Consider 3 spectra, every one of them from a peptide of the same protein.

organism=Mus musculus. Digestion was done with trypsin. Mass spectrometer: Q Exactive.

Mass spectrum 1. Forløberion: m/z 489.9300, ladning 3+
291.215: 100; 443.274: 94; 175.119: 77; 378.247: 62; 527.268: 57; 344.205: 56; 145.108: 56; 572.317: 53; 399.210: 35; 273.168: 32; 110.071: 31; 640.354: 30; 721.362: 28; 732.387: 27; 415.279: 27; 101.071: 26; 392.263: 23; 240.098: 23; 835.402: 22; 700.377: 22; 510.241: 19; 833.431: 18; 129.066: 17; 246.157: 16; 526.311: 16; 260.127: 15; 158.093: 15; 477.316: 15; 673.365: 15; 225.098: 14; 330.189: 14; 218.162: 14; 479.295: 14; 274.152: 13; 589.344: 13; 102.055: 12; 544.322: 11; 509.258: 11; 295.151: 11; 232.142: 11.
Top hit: [iTRAQ4plex]-QAVEQQIQSHR (prob. 0.99)
Peak identities:
101.071: Q immonium
102.055: E immonium
110.071: H immonium
145.108: cleaved tag
158.093: y1-NH3
175.119: y1
225.098: int. SH
273.168: b1
295.151: y2-NH3
344.205: b2
399.210: y3
415.279: a3
443.274: b3
509.258: y4-H2O
510.241: y4-NH3
527.268: y4
544.322: a4
572.317: b4
640.354: y5
700.377: b5

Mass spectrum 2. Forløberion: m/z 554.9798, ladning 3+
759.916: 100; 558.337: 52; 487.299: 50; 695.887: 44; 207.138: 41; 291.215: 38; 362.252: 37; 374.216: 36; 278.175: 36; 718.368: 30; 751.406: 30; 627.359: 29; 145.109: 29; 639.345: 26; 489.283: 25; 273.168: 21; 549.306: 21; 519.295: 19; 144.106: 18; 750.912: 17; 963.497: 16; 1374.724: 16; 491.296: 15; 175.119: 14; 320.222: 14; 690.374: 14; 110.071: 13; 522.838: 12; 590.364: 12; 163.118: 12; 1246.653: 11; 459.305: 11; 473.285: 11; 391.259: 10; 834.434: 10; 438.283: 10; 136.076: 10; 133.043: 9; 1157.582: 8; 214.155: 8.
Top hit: [iTRAQ4plex]-QISSLRDEVEAK[iTRAQ4plex] (prob. 0.99)
Peak identities:
145.109: cleaved tag
273.168: b1
291.215: y1
362.252: y2
473.285: b3
491.296: y3
549.306: parent-NH3(3+)
590.364: y4
639.345: y10(2+)
695.887: y11(2+)
834.434: y6

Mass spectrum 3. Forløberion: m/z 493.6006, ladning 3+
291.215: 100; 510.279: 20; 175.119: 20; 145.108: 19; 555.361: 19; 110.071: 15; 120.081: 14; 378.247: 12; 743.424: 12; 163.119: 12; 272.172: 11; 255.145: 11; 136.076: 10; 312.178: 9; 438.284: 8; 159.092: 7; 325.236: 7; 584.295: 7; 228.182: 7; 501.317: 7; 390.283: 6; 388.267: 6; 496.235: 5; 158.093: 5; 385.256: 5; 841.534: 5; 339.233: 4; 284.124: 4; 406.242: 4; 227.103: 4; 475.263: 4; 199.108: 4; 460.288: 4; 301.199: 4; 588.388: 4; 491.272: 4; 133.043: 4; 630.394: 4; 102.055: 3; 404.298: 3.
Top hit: [iTRAQ4plex]-LHDPEGMGIIPR (prob. 0.99)
Peak identities:
102.055: E immonium
110.071: H immonium
145.108: cleaved tag
158.093: y1-NH3
175.119: y1
255.145: y2-NH3
272.172: y2
284.124: int. PEG
385.256: y3
510.279: b3
555.361: y5
743.424: y7

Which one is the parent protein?
Kinesin-1 heavy chain (Kif5b, Q61768).

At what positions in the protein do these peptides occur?
LHDPEGMGIIPR (99-110), QAVEQQIQSHR (699-709), QISSLRDEVEAK (715-726).

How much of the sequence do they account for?
Coverage = 35/963 residues = 4%.